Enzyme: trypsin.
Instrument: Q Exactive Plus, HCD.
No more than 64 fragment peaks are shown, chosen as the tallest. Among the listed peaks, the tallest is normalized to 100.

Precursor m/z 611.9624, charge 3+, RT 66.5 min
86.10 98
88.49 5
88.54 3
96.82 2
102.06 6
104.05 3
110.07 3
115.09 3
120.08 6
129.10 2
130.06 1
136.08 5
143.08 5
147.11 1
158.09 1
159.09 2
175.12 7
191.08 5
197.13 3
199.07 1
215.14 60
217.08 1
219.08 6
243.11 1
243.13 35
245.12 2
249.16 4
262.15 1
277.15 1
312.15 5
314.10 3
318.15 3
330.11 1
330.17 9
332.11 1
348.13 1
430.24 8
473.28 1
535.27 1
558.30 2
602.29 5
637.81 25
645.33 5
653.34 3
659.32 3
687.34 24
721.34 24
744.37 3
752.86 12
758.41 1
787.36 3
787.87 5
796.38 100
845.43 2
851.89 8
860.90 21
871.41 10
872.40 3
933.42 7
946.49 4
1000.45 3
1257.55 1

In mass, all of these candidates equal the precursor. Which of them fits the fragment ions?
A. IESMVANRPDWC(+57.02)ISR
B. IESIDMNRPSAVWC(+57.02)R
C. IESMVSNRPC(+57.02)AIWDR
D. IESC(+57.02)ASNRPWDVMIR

A
b and y ions with a match: 13 for A, 6 for B, 8 for C and 6 for D.

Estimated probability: 0.99
Annotated peaks:
ion	m/z
Imm-L/I	86.10
Imm-E	102.06
Imm-M	104.05
y1-NH3	158.09
Imm-W	159.09
y1	175.12
internal-SM-CO	191.08
internal-ES-H2O	199.07
a2	215.14
internal-ES	217.08
internal-SM	219.08
b2	243.13
y2-NH3	245.12
y2	262.15
b3-H2O	312.15
internal-SMV	318.15
b3	330.17
y4	535.27
y9 2+	602.29
y10 2+	637.81
y11 2+	687.34
y5	721.34
y12 2+	752.86
y13-H2O 2+	787.36
y13-NH3 2+	787.87
y13 2+	796.38
y14-H2O 2+	851.89
y14 2+	860.90
y7	933.42